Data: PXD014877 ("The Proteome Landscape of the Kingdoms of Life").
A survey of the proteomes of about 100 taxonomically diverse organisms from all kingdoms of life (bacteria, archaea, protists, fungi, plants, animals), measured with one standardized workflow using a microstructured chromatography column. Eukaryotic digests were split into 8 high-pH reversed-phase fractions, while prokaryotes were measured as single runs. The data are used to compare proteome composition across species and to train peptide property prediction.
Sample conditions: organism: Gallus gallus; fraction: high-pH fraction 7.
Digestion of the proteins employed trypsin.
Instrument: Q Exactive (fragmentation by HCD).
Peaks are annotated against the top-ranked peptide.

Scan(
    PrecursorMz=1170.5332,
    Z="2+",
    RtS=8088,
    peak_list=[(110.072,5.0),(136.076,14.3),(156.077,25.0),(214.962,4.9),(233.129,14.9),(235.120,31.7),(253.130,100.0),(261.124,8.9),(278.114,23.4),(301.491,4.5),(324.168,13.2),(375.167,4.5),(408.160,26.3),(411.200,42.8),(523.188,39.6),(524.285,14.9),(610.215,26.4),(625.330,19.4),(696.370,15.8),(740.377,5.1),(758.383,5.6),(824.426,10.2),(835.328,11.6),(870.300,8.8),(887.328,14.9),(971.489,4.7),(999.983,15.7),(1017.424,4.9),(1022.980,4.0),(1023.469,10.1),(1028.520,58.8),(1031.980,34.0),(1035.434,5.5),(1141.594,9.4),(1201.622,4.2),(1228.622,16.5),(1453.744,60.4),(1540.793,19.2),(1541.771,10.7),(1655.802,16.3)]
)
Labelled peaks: 156.08 y1 +H, 253.13 y2 +P, 324.17 y3 +A, 411.20 y4 +S, 524.29 y5 +I, 625.33 y6 +T, 696.37 y7 +A, 824.43 y8 +Q, 971.49 y9 +F, 1028.52 y10 +G, 1141.59 y11 +I, 1228.62 y12 +S, 1453.74 y14 +PQ, 1540.79 y15 +S, 1655.80 y16 +D, 1031.98 y19(2+) +PYM(ox), 278.11 b2 +YN, 375.17 b3 +P, 887.33 b7, 235.12 y2-18, 999.98 y19-64(2+), 1022.98 y19-18(2+), 1023.47 y19-17(2+), 870.30 b7-17, 233.13 int. PY-28, 261.12 int. PY, 408.16 int. PYM(ox), 523.19 int. PYM(ox)D, 610.22 int. PYM(ox)DS, 110.07 imm(H), 136.08 imm(Y)
Peptide call: YNPYM(ox)DSPQSIGFQATISAPH, confident
Theoretical neutral mass: 2339.0528 Da; Precursor error: -0.4 ppm; Explained intensity: 93%; Cleavages seen: 17 of 20; From protein: Protein-L-isoaspartate(D-aspartate) O-methyltransferase (PCMT1, Q5F3N1); Species: Gallus gallus; Observed mass: 2339.052 Da; Specificity: one end was not made by the enzyme; Stretches of unproven order: Y1-N2, Y4-M5, P8-Q9